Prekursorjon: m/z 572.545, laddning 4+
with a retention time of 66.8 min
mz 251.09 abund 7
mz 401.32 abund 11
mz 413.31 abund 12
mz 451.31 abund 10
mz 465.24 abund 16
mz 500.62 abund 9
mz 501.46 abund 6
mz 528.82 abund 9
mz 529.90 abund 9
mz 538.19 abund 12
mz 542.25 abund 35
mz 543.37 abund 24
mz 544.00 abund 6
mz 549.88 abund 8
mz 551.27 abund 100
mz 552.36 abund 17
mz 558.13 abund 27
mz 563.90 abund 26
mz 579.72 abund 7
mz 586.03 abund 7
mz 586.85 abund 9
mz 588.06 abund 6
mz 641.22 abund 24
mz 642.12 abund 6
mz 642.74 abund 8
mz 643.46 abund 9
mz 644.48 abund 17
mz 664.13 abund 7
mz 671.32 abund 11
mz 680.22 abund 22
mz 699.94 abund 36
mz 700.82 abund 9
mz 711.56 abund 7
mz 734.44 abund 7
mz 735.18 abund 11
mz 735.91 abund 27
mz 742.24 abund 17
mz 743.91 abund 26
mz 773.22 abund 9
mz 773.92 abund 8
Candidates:
  [TMTpro]-MDIHQAGGGINFTVEHTR	almost certain
Molecular formula: C92[13C]7H156N28[15N]2O30S; Share of listed intensity explained: 57%; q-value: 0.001; From protein: Probable imidazolonepropionase (Amdhd1, Q9DBA8); Position in protein: 110-127; Taxon: Mus musculus; Precursor neutral mass: 2286.151 Da
Marked peaks: 401.32: b4(2+) | 413.31: y3 | 465.24: b5(2+) | 542.25: y4 | 549.88: y9-18(2+) | 551.27: b2 | 552.36: b2 isotope | 579.72: y16(3+) | 641.22: y5 | 642.12: y5 isotope | 642.74: b10(2+) | 644.48: y12(2+) | 680.22: y13(2+) | 699.94: b11(2+) | 742.24: y6 | 743.91: y14(2+)

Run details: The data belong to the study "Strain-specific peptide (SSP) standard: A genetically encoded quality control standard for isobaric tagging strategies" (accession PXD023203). The sample analysed here came from Mus musculus. Recorded for this sample: material: liver; mixed channels: liver from 8 mouse strains (129S1/SvImJ, A/J, C57BL/6J, CAST/EiJ, NOD/ShiLtJ, NZO/HlLtJ, PWK/PhJ, WSB/EiJ). Enzyme: trypsin. Instrument: Orbitrap Eclipse; fragmentation: CID. The fragment scans are low resolution (about ±0.5 m/z).